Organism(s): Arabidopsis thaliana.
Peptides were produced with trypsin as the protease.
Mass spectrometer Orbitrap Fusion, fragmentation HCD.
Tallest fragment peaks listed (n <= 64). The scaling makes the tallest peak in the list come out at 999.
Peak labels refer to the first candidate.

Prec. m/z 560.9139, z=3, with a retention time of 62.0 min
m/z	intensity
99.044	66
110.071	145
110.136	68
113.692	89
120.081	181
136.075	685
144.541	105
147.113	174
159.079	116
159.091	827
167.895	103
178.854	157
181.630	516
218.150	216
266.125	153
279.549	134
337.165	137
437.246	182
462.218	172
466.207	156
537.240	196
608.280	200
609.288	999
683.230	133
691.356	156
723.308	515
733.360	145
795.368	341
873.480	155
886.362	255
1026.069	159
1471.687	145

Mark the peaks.
110.071: Imm-H, 120.081: Imm-F, 136.075: Imm-Y, 147.113: y1, 159.091: Imm-W, 218.150: y2, 266.125: b3, 337.165: b4, 462.218: y4, 466.207: b5, 537.240: b6, 608.280: b7, 609.288: y5, 723.308: b8, 795.368: y6, 886.362: b9

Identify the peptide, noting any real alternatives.
AGHAEAADYWFDEAK - 0.99

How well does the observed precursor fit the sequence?
With a calculated m/z of 560.9145, the error comes to -1.0 ppm.

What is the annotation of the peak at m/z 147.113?
The ion observed at m/z 147.113 is y1. It represents the last residue (K), charge 1+.